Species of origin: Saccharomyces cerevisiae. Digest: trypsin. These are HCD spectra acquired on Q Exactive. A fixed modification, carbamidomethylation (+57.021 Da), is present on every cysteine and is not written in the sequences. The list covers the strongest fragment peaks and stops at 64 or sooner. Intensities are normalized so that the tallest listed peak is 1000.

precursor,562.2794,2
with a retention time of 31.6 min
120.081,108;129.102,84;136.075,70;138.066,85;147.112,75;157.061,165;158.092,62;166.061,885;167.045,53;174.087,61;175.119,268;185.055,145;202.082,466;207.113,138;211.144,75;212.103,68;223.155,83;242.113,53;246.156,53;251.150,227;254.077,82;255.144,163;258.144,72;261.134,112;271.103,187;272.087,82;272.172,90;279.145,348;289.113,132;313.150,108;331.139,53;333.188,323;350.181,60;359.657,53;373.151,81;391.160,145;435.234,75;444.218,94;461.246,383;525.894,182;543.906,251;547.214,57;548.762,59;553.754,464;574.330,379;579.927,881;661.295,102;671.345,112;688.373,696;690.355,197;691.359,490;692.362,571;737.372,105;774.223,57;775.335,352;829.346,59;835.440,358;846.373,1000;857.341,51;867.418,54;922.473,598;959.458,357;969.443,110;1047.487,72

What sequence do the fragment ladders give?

The precursor at m/z 562.2794 with charge 2+ has a neutral mass of 1122.544 Da.

We read the y series from the C-terminus, starting from water plus a proton (19.018):
y1 175.119: +156.101 = R
y2 246.156: +71.037 = A
y3 333.188: +87.032 = S
y4 461.246: +128.058 = Q
y5 574.330: +113.084 = L/I
y6 688.373: +114.043 = N
y7 835.440: +147.067 = F
y8 922.473: +87.033 = S
From the last y ion up to MH+: 201.08 = possibly N + S (order not shown)

In the b series, reading runs from the N-terminus and begins at a proton (1.007):
b2 202.082: +201.075 = possibly N + S (order not shown)
b3 289.113: +87.031 = S

Combined: (201.075 Da)SFNLQSAR. These steps give only the mass of each gap. Any L could be I.

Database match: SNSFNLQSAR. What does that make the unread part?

- SN: calculated 201.075, observed 201.075
Total: 1122.542 Da calculated, 1122.544 Da from the precursor.

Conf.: secure, 99%
Ion assignments: immonium F (120.081), y1-NH3 (158.092), a2 (174.087), y1 (175.119), b2-NH3 (185.055), b2 (202.082), y2 (246.156), b3-H2O (271.103), b3-NH3 (272.087), b3 (289.113), y3 (333.188), y4-NH3 (444.218), y4 (461.246), y5 (574.330), y6-NH3 (671.345), y6 (688.373), y7 (835.440), y8 (922.473)